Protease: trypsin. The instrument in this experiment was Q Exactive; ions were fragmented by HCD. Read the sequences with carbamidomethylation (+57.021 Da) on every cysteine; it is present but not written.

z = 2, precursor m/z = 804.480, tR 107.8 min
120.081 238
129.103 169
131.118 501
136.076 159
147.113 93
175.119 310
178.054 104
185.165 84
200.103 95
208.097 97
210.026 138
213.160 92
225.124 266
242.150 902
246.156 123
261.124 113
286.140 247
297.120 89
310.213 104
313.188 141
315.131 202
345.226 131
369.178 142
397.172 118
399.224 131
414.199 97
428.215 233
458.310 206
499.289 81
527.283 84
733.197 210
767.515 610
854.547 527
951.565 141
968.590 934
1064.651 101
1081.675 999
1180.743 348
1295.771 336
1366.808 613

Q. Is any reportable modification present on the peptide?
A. No, none to report.

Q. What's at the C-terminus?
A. Arginine (R)

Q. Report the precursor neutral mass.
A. It is 1606.945 Da, since (m/z − 1.00728) × 2 gives that value.

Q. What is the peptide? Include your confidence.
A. LQADVLNSPLVIVAR
Estimated probability: 0.99

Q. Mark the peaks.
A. 175.119: y1, 185.165: int VL-CO, 200.103: int QA, 213.160: int VL, 225.124: b2-NH3, 242.150: b2, 246.156: y2, 286.140: int ADV, 310.213: int PLV, 313.188: b3, 315.131: int QAD, 345.226: y3, 399.224: int ADVL, 414.199: int QADV, 428.215: b4, 458.310: y4, 499.289: a5, 527.283: b5, 767.515: y7, 854.547: y8, 951.565: y9-NH3, 968.590: y9, 1064.651: y10-NH3, 1081.675: y10, 1180.743: y11, 1295.771: y12, 1366.808: y13

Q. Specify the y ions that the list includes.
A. y1, y2, y3, y4, y7, y8, y9, y10, y11, y12 and y13.